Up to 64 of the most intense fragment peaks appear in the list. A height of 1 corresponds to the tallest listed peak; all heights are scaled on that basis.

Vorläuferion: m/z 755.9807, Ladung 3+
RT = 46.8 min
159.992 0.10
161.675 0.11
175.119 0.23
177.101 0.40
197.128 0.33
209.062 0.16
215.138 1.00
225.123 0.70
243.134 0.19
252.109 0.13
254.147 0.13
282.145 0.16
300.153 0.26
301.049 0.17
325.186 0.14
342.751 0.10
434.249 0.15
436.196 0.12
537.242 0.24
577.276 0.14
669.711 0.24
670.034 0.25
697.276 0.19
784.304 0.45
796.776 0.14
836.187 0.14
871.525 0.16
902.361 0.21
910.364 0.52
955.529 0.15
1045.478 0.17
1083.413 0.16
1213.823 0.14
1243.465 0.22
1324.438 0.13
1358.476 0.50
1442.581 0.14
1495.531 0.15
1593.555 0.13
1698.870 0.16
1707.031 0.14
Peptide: ELGFPLNHDC[Carbamidomethyl]GGNASC[Carbamidomethyl]TTC[Carbamidomethyl]R - confident
PTMs: carbamidomethylation on C10, carbamidomethylation on C16 and carbamidomethylation on C19
Calculated monoisotopic mass: 2264.9361 Da
Error: -7.0 ppm
Explained intensity: 58%
Bond coverage: 12 of 19
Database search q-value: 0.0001
Protein match: 2Fe-2S ferredoxin (fdx, A0A0K2GIL7)
Protein positions: 28-47
Observed mass: 2264.920 Da
Ion assignments:
175.119: y1 +R
436.196: y3 +TC[Carbamidomethyl]
537.242: y4 +T
697.276: y5 +C[Carbamidomethyl]
784.304: y6 +S
1083.413: y10
1243.465: y11 +C[Carbamidomethyl]
1358.476: y12 +D
1495.531: y13 +H
910.364: y16 2+ +PLN
243.134: b2 +EL
300.153: b3 +G
796.776: y14-NH3 2+
225.123: b2-H2O
282.145: b3-H2O
215.138: a2
252.109: NH internal
325.186: PLN internal

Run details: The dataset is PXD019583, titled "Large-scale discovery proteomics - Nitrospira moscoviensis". Taxonomy: Nitrospira moscoviensis. Peptides were produced with trypsin as the protease. Data were collected on Q Exactive.